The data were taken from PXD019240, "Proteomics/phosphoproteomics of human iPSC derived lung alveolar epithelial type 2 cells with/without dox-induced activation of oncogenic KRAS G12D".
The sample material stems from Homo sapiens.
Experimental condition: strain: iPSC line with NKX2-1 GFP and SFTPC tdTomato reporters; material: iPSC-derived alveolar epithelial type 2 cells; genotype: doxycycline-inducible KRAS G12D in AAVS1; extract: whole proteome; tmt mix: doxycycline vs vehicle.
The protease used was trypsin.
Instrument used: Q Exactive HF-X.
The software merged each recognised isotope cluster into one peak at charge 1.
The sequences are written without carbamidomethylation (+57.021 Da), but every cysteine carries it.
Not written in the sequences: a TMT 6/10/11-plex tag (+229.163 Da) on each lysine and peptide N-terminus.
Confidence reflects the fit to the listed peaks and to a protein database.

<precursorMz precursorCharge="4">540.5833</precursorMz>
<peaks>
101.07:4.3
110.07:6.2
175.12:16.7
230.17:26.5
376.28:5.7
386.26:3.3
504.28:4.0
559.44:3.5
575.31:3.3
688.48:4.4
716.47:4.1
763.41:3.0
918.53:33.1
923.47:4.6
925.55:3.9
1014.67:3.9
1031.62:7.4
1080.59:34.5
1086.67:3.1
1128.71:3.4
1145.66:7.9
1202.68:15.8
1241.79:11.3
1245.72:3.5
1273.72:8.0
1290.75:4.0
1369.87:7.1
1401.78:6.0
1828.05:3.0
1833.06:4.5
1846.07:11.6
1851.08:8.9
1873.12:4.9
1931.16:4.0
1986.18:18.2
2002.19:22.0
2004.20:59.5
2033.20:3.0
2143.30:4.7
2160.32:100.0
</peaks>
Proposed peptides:
- KESDLNGAQIKLR (firm)
PTMs: only the fixed ones
Elemental formula: C86[13C]12H170N23[15N]3O27
Theoretical neutral mass: 2158.3042 Da
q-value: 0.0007
Source protein: Lamin-B1 (LMNB1, P20700)
Taxon: Homo sapiens
Matched peaks:
175.12,y1
1014.67,y7
1128.71,y8
1241.79,y9
716.47,b2
918.53,b4
1031.62,b5
1145.66,b6
1202.68,b7
1273.72,b8
1401.78,b9
559.44,a1
688.48,a2
1245.72,a8
101.07,imm. Q
230.17,cleaved tag